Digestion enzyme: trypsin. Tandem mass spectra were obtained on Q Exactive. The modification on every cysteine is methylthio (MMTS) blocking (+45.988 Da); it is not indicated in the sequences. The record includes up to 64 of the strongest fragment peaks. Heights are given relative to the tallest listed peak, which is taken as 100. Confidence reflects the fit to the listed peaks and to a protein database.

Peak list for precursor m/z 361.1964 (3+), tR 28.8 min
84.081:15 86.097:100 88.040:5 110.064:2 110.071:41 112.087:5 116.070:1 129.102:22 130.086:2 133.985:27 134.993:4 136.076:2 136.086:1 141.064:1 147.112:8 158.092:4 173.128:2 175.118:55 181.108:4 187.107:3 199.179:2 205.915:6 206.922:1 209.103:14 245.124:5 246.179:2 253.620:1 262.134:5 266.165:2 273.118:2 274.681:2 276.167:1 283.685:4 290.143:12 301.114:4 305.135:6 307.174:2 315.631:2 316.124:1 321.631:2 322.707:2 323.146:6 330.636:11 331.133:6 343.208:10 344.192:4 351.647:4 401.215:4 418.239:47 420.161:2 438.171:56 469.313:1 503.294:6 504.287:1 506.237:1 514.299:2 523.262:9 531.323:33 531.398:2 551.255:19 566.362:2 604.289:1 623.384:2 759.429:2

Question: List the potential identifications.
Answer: HANDIIKDR
Confidence: 99%

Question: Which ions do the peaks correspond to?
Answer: K-NH3 immonium at 84.081 | L/I immonium at 86.097 | D immonium at 88.040 | H immonium at 110.071 | R-NH3 immonium at 112.087 | y1-NH3 at 158.092 | y1 at 175.118 | a2 at 181.108 | b2 at 209.103 | y4^2+ at 266.165 | y2-NH3 at 273.118 | y2 at 290.143 | AND internal at 301.114 | b3-H2O at 305.135 | y5^2+ at 322.707 | b3 at 323.146 | y3-NH3 at 401.215 | y3 at 418.239 | b4-H2O at 420.161 | b4 at 438.171 | y4-NH3 at 514.299 | a5 at 523.262 | y4 at 531.323 | b5 at 551.255 | y6 at 759.429

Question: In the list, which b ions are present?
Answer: b2, b3, b4 and b5.

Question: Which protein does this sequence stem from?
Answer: Antiviral helicase SKI2 (SKI2, P35207), residues 46 to 54.

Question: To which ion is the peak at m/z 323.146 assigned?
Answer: For m/z 323.146, the assignment is b3: the first 3 residues (HAN), charge 1+.

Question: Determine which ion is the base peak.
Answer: The ion L/I immonium gives the peak at m/z 86.097; it corresponds to the immonium ion of leucine or isoleucine.